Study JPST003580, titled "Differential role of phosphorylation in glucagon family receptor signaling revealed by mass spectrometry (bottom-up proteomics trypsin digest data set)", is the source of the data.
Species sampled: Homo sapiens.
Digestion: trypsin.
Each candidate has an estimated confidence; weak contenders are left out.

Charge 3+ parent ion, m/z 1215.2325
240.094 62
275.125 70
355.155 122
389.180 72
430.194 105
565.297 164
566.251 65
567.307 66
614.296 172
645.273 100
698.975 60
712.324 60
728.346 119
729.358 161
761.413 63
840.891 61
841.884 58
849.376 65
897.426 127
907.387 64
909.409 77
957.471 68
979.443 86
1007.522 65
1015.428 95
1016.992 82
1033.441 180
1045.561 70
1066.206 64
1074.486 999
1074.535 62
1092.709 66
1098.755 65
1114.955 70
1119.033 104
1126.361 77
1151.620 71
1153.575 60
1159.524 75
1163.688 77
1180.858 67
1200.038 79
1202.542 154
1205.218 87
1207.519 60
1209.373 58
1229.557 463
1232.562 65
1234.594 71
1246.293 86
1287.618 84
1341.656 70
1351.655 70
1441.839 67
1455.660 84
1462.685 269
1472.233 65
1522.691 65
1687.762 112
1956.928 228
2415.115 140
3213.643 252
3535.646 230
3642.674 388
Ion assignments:
430.194	y3
849.376	y6
1074.486	y8
1202.542	y9
1462.685	y11
1687.762	y13
2415.115	y19
645.273	b6
1033.441	b9
1229.557	b11
1455.660	b13
1956.928	b17
1015.428	b9-H2O
389.180	int(PYQ)
565.297	int(PEQPL)
614.296	int(PQPYQ)
Putative IDs:
#1 FGYGYGPYQPVPEQPLYPQPYQPQYQQYTF (confidence 90%)
Chemical formula: C177H231N37O48; Theoretical neutral mass: 3642.6772 Da; Precursor mass error: -0.4 ppm; Cleavages seen: 10 of 29; Species: Homo sapiens; Precursor neutral mass: 3642.676 Da; Order taken from the database: F1-G6, P7-Q9, P10-V11, P12-E13, Q14-Y17, P18-Q19, P20-Y21, P23-Q24, Y25-Q27, Y28-F30